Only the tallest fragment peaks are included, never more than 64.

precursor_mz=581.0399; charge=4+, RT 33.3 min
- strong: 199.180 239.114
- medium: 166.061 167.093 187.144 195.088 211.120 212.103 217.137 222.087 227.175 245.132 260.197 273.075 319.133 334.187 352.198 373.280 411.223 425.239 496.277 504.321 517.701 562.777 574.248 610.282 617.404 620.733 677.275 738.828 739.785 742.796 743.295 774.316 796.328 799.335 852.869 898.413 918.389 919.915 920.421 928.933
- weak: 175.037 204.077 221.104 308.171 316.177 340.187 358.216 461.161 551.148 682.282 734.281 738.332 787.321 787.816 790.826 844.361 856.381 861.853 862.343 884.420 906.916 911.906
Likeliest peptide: IITHPNFNGNTLDNDIMLIK plus a potassium ion in place of a proton (+37.956 Da), site not determined (0.40)
Observed mass: 2320.130 Da
Explained peaks: y2 = 260.197; y3 = 373.280; y3++ = 187.144; y4 = 504.321; y5 = 617.404; y16++ = 928.933; b2 = 227.175; b15++ = 852.869; y16-NH3++ = 920.421; b15-NH3++ = 844.361; a2 = 199.180; internal ITH-H2O = 334.187; internal ITH = 352.198; internal IML = 358.216

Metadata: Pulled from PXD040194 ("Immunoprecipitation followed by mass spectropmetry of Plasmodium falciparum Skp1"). The specimen is from Plasmodium falciparum 3D7. Proteolysis: trypsin. Note that the data were acquired on Q Exactive HF with HCD fragmentation.